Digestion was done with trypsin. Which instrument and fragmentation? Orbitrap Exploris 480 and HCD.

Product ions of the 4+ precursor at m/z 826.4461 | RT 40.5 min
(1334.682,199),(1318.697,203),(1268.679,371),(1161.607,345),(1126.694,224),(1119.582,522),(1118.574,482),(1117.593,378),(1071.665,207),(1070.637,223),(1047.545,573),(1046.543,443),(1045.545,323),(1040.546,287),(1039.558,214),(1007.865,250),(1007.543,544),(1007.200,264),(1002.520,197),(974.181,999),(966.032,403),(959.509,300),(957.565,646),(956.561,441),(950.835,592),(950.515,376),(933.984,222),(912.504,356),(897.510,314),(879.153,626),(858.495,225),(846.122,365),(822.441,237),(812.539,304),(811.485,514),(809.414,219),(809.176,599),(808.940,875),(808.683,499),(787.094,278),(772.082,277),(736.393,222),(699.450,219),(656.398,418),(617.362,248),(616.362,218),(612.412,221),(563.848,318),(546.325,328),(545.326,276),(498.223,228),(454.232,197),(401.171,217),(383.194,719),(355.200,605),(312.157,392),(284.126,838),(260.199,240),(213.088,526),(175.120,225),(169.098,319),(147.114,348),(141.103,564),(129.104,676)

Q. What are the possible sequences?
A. APDVADVVTIDFEHGDPVAIDGEKLSPAALIK
Certainty: probable
Lower-ranked matches: n/a

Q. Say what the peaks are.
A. 129.104 = y1-H2O+; 141.103 = a2+; 147.114 = y1+; 169.098 = b2+; 260.199 = y2+; 284.126 = b3+; 312.157 = internal-PDV; 355.200 = a4+; 383.194 = b4+; 401.171 = internal-DVAD; 454.232 = b5+; 498.223 = internal-PDVAD; 563.848 = y11++; 612.412 = y6+; 699.450 = y7+; 736.393 = y21+++; 808.683 = y31++++; 808.940 = y31++++ M+1; 811.485 = y16++; 812.539 = y8+; 846.122 = y24+++; 879.153 = y25+++; 897.510 = y18++; 950.515 = y27+++; 966.032 = y19++; 974.181 = y28+++; 1007.200 = y29+++; 1007.543 = y29+++ M+1; 1045.545 = y30+++; 1126.694 = y11+; 1161.607 = y22++; 1268.679 = y24++